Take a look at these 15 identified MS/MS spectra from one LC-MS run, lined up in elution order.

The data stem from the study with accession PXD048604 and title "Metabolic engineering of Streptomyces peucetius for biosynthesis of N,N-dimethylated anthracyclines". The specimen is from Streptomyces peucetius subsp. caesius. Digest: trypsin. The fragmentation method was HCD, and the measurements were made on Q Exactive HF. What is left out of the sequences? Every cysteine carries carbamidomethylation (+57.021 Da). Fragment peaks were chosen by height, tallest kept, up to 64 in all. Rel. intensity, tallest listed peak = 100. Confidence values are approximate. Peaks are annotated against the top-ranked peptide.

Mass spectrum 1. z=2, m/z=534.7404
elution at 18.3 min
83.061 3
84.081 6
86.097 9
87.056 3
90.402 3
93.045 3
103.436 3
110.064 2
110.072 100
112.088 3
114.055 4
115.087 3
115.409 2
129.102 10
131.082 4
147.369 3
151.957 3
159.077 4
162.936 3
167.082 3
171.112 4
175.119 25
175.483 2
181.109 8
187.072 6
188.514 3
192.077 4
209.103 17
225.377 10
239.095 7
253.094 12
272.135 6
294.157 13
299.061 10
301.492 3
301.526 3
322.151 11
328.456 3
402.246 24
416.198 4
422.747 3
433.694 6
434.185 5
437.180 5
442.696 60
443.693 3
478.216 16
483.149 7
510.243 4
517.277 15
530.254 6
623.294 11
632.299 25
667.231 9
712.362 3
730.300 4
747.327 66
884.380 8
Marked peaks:
y1 +R 175.119
y3 +IN 402.246
y4 +D 517.277
y5 +D 632.299
y6 +D 747.327
y7 +H 884.380
y7^2+ 442.696
y8^2+ +A 478.216
b1 +[+42.0106]-A 114.055
b3 +AH 322.151
b4 +D 437.180
b6 +DD 667.231
y2-17 272.135
y6-17 730.300
y7-18^2+ 433.694
y7-17^2+ 434.185
b2-18 167.082
a3 294.157
internal-AH-28 181.109
internal-AH 209.103
internal-HD 253.094
internal-HDDD 483.149
immonium L/I 86.097
immonium N 87.056
immonium H 110.072
immonium R-17 112.088
Rank 1: [+42.0106]-AAHDDDINR
Estimated confidence: very strong, 99%
Calculated monoisotopic mass: 1067.4632 Da | Precursor mass error: +2.8 ppm | Matched intensity: 77% | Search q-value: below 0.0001

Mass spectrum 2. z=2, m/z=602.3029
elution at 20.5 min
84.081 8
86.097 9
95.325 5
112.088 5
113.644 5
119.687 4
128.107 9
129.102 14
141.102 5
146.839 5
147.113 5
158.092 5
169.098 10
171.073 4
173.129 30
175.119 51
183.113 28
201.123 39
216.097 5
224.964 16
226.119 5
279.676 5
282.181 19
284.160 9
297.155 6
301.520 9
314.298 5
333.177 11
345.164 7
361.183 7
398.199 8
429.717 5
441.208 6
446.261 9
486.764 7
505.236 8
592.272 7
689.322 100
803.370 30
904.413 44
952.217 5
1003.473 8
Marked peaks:
y1 +R 175.119
y5 505.236
y6 +S 592.272
y7 +P 689.322
y7^2+ 345.164
y8 +N 803.370
y9 +T 904.413
y10 +V 1003.473
b2 +VT 201.123
y1-17 158.092
b2-18 183.113
b3-18 282.181
a2 173.129
internal-TN 216.097
immonium R-17 112.088
Rank 1: VTVTNPSGGTDR
Estimated confidence: very strong, 99%
Calculated monoisotopic mass: 1202.5891 Da | Precursor mass error: +1.8 ppm | Matched intensity: 66% | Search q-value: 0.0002

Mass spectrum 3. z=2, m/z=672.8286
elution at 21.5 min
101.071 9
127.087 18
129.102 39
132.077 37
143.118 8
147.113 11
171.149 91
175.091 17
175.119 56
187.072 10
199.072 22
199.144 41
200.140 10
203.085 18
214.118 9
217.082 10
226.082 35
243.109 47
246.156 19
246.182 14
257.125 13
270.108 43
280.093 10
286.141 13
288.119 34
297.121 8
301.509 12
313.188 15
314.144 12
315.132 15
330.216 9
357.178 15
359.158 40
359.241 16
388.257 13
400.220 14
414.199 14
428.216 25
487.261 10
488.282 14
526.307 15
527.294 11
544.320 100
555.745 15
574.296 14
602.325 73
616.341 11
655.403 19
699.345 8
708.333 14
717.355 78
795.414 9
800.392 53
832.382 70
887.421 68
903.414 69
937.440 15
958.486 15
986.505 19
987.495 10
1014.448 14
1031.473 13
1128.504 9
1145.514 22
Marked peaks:
y1 +R 175.119
y5 487.261
y6 +S 574.296
y8 +PE 800.392
y9 +S 887.421
b2 +DT 217.082
b3 +A 288.119
b4 +A 359.158
b2-18 199.072
b3-18 270.108
b10-18 937.440
Rank 1: DTAAVSPESPSAGR
Estimated confidence: strong, 90%
Calculated monoisotopic mass: 1343.6317 Da | Precursor mass error: +8.1 ppm | Matched intensity: 23% | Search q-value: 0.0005

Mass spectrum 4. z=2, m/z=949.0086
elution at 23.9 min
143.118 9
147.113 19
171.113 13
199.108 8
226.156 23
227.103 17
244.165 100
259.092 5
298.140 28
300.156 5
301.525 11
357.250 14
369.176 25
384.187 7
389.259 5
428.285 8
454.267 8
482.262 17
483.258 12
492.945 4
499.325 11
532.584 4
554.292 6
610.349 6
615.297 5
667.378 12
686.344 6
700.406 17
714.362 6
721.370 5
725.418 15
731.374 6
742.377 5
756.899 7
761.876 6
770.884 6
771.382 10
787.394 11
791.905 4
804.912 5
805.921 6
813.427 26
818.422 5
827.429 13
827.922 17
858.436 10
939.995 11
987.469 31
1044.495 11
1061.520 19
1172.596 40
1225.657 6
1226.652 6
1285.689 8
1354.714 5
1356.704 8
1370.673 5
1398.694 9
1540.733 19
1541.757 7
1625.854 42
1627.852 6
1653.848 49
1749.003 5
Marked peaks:
y1 +K 147.113
y2 +P 244.165
y3 +L 357.250
y4 +A 428.285
y5 +A 499.325
y7 +PE 725.418
b2 +VA 171.113
b3 +E 300.156
b7 787.394
b8 +A 858.436
b9 +E 987.469
b10 +G 1044.495
b11 +K 1172.596
b13 +PE 1398.694
b15^2+ +AA 770.884
b16 +L 1653.848
b16^2+ 827.429
y2-18 226.156
y6-18 610.349
b15-18^2+ 761.876
b16-18^2+ 818.422
a2 143.118
a16 1625.854
precursor-18^2+ 939.995
internal-PE-28 199.108
internal-PE 227.103
internal-EE 259.092
internal-PEA 298.140
internal-PEAA 369.176
internal-PEAAL 482.262
b15^2+ 13C 771.382
Rank 1: VAEETTRAEGKPEAALPK
Estimated confidence: very strong, 99%
Calculated monoisotopic mass: 1895.9953 Da | Precursor mass error: +3.9 ppm | Matched intensity: 67% | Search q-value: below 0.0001

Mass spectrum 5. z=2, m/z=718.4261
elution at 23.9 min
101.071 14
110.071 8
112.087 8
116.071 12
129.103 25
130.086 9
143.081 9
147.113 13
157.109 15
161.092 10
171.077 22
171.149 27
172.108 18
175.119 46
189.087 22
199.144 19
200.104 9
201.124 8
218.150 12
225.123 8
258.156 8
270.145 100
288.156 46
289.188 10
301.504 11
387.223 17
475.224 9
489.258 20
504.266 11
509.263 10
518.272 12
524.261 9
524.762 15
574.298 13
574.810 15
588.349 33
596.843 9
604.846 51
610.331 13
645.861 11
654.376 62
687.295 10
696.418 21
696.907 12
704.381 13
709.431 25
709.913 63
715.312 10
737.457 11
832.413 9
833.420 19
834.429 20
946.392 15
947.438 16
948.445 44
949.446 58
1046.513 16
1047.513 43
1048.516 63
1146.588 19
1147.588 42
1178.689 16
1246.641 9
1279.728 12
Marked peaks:
y1 +K 147.113
y7 737.457
y11 1178.689
y12 +T 1279.728
b2 +RT 258.156
b11^2+ 596.843
y1-18 129.103
y1-17 130.086
precursor-17^2+ 709.913
immonium R-17 112.087
Rank 1: RTPSTRPPVLSPK
Estimated confidence: strong, 90%
Calculated monoisotopic mass: 1434.8307 Da | Precursor mass error: +4.8 ppm | Matched intensity: 13% | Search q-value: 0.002
Likely co-fragmented peptide: STVVVDEDGKVER [z=2] - y1 175.119, b2 189.087, b3 288.156, b4 387.223, y5 588.349, y7 832.413, y8 947.438, y9 1046.513

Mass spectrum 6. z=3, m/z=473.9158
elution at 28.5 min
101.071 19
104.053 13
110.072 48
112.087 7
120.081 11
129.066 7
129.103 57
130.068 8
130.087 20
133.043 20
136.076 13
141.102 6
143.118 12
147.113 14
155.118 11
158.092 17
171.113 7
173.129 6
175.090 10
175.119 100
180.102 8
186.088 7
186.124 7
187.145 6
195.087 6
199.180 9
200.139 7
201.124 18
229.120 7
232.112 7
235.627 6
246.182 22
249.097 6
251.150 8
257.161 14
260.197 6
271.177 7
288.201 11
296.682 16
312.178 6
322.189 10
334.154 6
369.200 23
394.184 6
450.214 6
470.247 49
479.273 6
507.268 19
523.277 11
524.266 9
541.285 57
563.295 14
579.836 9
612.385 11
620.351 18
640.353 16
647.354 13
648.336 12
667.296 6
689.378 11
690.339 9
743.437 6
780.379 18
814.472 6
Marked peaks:
y1 +R 175.119
y2 +H 312.178
y3 +G 369.200
y4 +T 470.247
y4^2+ 235.627
y5 +A 541.285
y6 +V 640.353
b2 +GA 129.066
b4 +QH 394.184
b5 +L 507.268
b6 +L 620.351
b7 +C 780.379
y1-17 158.092
y5-18 523.277
a2 101.071
a5 479.273
internal-VA-28 143.118
internal-VA 171.113
internal-GH 195.087
internal-HL 251.150
internal-HLLC 524.266
immonium H 110.072
immonium R-17 112.087
immonium C(cam) 133.043
Rank 1: GAQHLLCVATGHR
Estimated confidence: very strong, 99%
Calculated monoisotopic mass: 1418.7201 Da | Precursor mass error: +3.8 ppm | Matched intensity: 53% | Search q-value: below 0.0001

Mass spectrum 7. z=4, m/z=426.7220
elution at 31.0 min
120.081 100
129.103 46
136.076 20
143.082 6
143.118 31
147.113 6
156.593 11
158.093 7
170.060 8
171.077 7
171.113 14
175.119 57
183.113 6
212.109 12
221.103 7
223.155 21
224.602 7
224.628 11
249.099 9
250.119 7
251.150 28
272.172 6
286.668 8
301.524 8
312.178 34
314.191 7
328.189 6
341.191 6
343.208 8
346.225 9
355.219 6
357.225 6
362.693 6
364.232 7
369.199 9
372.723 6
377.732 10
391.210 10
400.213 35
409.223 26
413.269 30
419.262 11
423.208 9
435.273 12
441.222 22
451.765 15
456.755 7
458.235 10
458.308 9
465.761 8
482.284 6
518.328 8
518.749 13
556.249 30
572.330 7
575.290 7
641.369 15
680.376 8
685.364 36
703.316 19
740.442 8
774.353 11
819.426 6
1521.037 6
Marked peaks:
y1 +R 175.119
y2 +H 312.178
y2^2+ 156.593
y3 +E 441.222
y4 +D 556.249
y5 +F 703.316
y6 +A 774.353
b2 +HL 251.150
b3 +L 364.232
b4 +A 435.273
b5 +H 572.330
b5^2+ 286.668
b8^2+ +TSG 409.223
b9^2+ +L 465.761
y1-17 158.093
y3-18 423.208
y3-18^2+ 212.109
b3-18 346.225
b6-18^2+ 328.189
b8-18^2+ 400.213
b9-18^2+ 456.755
a2 223.155
internal-GL-28 143.118
internal-GL 171.113
immonium F 120.081
Rank 1: HLLAHTSGLAFDEHR
Estimated confidence: very strong, 99%
Calculated monoisotopic mass: 1702.8540 Da | Precursor mass error: +2.9 ppm | Matched intensity: 56% | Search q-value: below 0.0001

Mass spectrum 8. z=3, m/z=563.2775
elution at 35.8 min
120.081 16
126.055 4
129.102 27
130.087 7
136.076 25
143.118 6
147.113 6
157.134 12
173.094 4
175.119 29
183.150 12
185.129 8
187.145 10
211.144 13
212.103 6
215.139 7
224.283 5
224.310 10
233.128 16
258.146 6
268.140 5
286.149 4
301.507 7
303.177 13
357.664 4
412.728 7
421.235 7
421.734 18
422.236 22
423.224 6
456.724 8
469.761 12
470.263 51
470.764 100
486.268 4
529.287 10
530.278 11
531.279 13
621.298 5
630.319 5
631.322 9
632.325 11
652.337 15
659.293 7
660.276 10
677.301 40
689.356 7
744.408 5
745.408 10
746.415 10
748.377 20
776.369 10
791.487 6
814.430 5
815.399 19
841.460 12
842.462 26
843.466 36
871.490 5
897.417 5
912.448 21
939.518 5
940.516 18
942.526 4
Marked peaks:
y1 +K 147.113
y3 +FE 423.224
y6 +GTA 652.337
y7 +Y 815.399
y8 +P 912.448
y8^2+ 456.724
b5 677.301
b6 +V 776.369
y1-18 129.102
y1-17 130.087
y2-18 258.146
b2-17 268.140
b5-18 659.293
b5-17 660.276
a6 748.377
immonium F 120.081
immonium Y 136.076
Rank 1: QRYDNVPYGTAFEK
Estimated confidence: strong, 90%
Calculated monoisotopic mass: 1686.8002 Da | Precursor mass error: +6.2 ppm | Matched intensity: 29% | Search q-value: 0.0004

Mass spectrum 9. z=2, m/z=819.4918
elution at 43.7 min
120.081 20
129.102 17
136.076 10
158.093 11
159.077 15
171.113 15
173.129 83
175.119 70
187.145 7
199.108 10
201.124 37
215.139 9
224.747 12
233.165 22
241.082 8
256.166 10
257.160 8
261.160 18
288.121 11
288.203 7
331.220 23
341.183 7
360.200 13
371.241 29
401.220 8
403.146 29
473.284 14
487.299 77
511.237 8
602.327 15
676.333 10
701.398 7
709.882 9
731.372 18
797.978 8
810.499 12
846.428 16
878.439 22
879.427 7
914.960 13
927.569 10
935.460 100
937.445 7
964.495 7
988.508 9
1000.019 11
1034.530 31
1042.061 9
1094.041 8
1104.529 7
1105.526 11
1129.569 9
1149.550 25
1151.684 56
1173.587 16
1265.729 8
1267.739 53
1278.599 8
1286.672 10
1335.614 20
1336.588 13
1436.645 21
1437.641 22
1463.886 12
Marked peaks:
y1 +R 175.119
y4 +NVV 487.299
y5 +D 602.327
y6 +V 701.398
y8 +II 927.569
y12 1267.739
b2 +LT 215.139
b3 +R 371.241
b11 1151.684
b12 +N 1265.729
y1-17 158.093
y2-17 257.160
a2 187.145
internal-PGSV 341.183
Rank 1: LTRPGSVIIVDNVVR
Estimated confidence: very strong, 98%
Calculated monoisotopic mass: 1636.9624 Da | Precursor mass error: +4.0 ppm | Matched intensity: 30% | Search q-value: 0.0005

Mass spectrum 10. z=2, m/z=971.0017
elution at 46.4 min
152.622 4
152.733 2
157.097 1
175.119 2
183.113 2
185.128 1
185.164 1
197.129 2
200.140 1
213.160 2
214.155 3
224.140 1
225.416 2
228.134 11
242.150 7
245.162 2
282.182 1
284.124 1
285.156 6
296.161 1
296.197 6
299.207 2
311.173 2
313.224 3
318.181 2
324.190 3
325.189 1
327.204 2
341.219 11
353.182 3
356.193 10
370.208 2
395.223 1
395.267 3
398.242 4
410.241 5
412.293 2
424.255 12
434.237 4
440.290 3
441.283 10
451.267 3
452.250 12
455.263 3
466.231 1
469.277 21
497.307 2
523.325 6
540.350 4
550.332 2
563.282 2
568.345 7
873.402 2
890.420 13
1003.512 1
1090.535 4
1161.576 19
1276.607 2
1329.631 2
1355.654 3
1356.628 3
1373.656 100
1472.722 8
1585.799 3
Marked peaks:
y1 +R 175.119
y4 +TGT 434.237
y5 +E 563.282
y8 +PTE 890.420
y9 +I 1003.512
y10 +S 1090.535
y11 +A 1161.576
y12 +D 1276.607
y13 +P 1373.656
y14 +V 1472.722
y15 +L 1585.799
b3 +AGV 228.134
b4 +Q 356.193
b5 +L 469.277
b6 +V 568.345
y8-17 873.402
y13-18 1355.654
y13-17 1356.628
b5-18 451.267
b5-17 452.250
b6-18 550.332
a3 200.140
a5 441.283
a6 540.350
internal-GV 157.097
internal-LV-28 185.164
internal-VP 197.129
internal-LV 213.160
internal-QL-28 214.155
internal-QL 242.150
internal-PDA 284.124
internal-GVQ 285.156
internal-VQL 341.219
internal-GVQL 398.242
internal-VQLV 440.290
Rank 1: AGVQLVPDASIPTEETGTR
Estimated confidence: very strong, 99%
Calculated monoisotopic mass: 1939.9851 Da | Precursor mass error: +1.9 ppm | Matched intensity: 78% | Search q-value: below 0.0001

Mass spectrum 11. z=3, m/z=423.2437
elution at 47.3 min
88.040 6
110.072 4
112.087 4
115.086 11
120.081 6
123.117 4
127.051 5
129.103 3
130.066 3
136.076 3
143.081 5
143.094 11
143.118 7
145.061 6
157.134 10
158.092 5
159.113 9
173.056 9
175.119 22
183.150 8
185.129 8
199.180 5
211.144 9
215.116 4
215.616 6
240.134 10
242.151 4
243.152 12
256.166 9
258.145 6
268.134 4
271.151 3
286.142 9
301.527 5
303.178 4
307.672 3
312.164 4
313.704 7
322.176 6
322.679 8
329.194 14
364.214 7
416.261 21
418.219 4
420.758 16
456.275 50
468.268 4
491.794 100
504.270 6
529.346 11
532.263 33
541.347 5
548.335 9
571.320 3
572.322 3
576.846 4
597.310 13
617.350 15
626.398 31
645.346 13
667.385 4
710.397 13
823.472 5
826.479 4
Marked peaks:
y1 +R 175.119
y3 +PG 329.194
y4^2+ +R 243.152
y5^2+ +E 307.672
y6^2+ +L 364.214
y7^2+ +L 420.758
y8^2+ +A 456.275
y9^2+ +A 491.794
y10^2+ +L 548.335
y11^2+ +G 576.846
b2 +DG 173.056
b3 +L 286.142
y1-17 158.092
y2-17 215.116
y3-17 312.164
y4-17 468.268
y5-17 597.310
y6-17 710.397
y7-17 823.472
b3-18 268.134
a1 88.040
a2 145.061
a3 258.145
internal-AA-28 115.086
internal-AA 143.081
internal-LA-28 157.134
internal-LA 185.129
internal-GLA 242.151
internal-LAA 256.166
immonium R-17 112.087
Rank 1: DGLAALLERPGR
Estimated confidence: very strong, 99%
Calculated monoisotopic mass: 1266.7044 Da | Precursor mass error: +3.8 ppm | Matched intensity: 57% | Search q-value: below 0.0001

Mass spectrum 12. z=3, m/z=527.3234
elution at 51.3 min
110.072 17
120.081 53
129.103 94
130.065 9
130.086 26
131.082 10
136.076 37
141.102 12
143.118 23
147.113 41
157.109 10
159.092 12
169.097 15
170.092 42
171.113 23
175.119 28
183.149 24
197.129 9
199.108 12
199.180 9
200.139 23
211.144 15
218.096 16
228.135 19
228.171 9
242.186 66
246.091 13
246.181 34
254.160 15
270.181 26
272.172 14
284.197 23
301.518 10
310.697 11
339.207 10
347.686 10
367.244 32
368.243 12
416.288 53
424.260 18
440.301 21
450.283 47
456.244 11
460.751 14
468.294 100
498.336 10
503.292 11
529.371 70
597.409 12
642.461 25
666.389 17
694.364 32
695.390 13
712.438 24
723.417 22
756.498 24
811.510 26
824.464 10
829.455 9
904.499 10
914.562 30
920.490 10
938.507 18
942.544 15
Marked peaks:
y1 +K 147.113
y2 +V 246.181
y4 +GL 416.288
y5 +L 529.371
y6 +L 642.461
y7 +N 756.498
y9 +GT 914.562
b2 +RP 254.160
b3 +L 367.244
b4 +T 468.294
b6 +PT 666.389
b7 +G 723.417
b8 +T 824.464
b9 +N 938.507
y1-18 129.103
y1-17 130.086
y2-18 228.171
b3-18^2+ 175.119
b4-18 450.283
b9-18 920.490
b9-18^2+ 460.751
a4 440.301
internal-LG-28 143.118
internal-LG 171.113
internal-PL-28 183.149
internal-TP 199.108
internal-NL-28 200.139
internal-PL 211.144
internal-NL 228.135
internal-GLV 270.181
internal-LLG 284.197
Rank 1: RPLTPTGTNLLGLVK
Estimated confidence: very strong, 99%
Calculated monoisotopic mass: 1578.9457 Da | Precursor mass error: +1.7 ppm | Matched intensity: 61% | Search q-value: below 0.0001

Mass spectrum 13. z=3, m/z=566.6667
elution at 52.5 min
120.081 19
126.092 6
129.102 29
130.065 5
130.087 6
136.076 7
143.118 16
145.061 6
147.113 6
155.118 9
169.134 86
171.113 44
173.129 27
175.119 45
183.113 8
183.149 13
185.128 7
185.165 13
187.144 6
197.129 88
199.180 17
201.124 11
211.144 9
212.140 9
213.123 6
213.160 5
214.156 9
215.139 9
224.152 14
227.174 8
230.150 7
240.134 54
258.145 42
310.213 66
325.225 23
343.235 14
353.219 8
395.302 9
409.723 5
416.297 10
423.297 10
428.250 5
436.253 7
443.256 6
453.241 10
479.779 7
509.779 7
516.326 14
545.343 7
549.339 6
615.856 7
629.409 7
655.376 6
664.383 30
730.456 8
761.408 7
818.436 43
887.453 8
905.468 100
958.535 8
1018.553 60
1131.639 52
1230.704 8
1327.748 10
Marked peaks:
y1 +R 175.119
y3 +LK 416.297
y4 +E 545.343
y6 +SE 761.408
y7 +G 818.436
y7^2+ 409.723
y8 +S 905.468
y8^2+ 453.241
y9 +L 1018.553
y9^2+ 509.779
y10 +L 1131.639
y11 +V 1230.704
y11^2+ 615.856
y12 +P 1327.748
y12^2+ 664.383
b2 +LG 171.113
b3 +S 258.145
y8-18 887.453
y12-18^2+ 655.376
b3-18 240.134
b4-18 353.219
b6-18 549.339
a2 143.118
a3 230.150
internal-GS 145.061
internal-PV-28 169.134
internal-SL-28 173.129
internal-SL-18 183.113
internal-LP-28 183.149
internal-VL-28 185.165
internal-PV 197.129
internal-LL-28 199.180
internal-SL 201.124
internal-LP 211.144
internal-VL 213.160
internal-LL 227.174
internal-LPV 310.213
internal-LPVL 423.297
Rank 1: LGSLPVLLSGSEELKR
Estimated confidence: very strong, 99%
Calculated monoisotopic mass: 1696.9723 Da | Precursor mass error: +3.5 ppm | Matched intensity: 79% | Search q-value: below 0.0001

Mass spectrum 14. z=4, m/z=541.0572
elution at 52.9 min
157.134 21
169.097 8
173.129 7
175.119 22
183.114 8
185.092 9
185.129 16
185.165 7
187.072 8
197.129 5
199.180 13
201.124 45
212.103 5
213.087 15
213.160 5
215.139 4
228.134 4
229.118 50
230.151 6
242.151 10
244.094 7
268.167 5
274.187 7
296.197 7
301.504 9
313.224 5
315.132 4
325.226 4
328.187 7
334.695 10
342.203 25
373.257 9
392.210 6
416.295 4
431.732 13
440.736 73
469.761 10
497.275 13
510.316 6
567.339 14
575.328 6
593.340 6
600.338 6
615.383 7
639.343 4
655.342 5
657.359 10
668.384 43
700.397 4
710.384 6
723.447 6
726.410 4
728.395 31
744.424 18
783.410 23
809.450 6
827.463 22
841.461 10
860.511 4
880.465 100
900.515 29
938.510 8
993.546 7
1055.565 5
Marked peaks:
y1 +R 175.119
y2 +V 274.187
y3 +V 373.257
y4 +H 510.316
y5 +G 567.339
y6 +T 668.384
y6^2+ 334.695
y7 +D 783.410
y7^2+ 392.210
y8 +P 880.465
y8^2+ 440.736
y9 +L 993.546
y9^2+ 497.275
b2 +TK 230.151
b6 600.338
b7 +G 657.359
b8 +A 728.395
b9 +V 827.463
b11 +LD 1055.565
y8-18^2+ 431.732
y14-17^2+ 744.424
b3-18 325.226
b7-18 639.343
b8-18 710.384
b9-18 809.450
a8 700.397
internal-LA-28 157.134
internal-PD-28 185.092
internal-LA 185.129
internal-VL-28 185.165
internal-GE 187.072
internal-LD-28 201.124
internal-PD 213.087
internal-VL 213.160
internal-GAV 228.134
internal-LD 229.118
internal-LAG 242.151
internal-GEG 244.094
internal-KLA 313.224
internal-AGEG 315.132
internal-VLD 328.187
internal-LDL 342.203
Rank 1: TKLAGEGAVLDLLPDTGHVVR
Estimated confidence: very strong, 99%
Calculated monoisotopic mass: 2160.1903 Da | Precursor mass error: +4.4 ppm | Matched intensity: 81% | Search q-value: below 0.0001

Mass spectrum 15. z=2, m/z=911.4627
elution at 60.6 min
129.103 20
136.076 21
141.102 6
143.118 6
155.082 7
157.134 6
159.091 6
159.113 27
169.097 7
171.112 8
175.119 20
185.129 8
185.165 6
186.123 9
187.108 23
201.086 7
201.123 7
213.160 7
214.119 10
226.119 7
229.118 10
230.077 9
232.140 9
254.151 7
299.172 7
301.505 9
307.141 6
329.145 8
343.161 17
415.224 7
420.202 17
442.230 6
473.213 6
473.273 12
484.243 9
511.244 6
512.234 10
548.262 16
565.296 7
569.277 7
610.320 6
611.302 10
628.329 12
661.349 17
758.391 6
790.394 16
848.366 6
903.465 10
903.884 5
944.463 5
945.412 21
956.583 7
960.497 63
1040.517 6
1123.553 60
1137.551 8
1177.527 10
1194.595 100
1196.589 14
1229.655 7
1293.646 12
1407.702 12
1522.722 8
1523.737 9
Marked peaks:
y1 +R 175.119
y2 +G 232.140
y4 +GM 420.202
y5 +Q 548.262
y6 +I 661.349
y7 +E 790.394
y8 +L 903.465
y9 +G 960.497
y10 +Y 1123.553
y11 +A 1194.595
y12 +V 1293.646
y13 +N 1407.702
y14 +D 1522.722
b2 +SV 187.108
b4 +LD 415.224
b6 +NV 628.329
b2-18 169.097
b5-18 511.244
b5-17 512.234
b6-18 610.320
b6-17 611.302
a2 159.113
internal-VA-28 143.118
internal-VA 171.112
internal-VL-28 185.165
internal-NV-28 186.123
internal-LD-28 201.123
internal-VL 213.160
internal-NV 214.119
internal-LD 229.118
internal-DN 230.077
internal-IQG 299.172
internal-DNV 329.145
internal-LDN 343.161
internal-VLDN 442.230
immonium Y 136.076
y14 13C 1523.737
Rank 1: SVLDNVAYGLEIQGMGR
Estimated confidence: very strong, 99%
Calculated monoisotopic mass: 1820.9091 Da | Precursor mass error: +1.0 ppm | Matched intensity: 73% | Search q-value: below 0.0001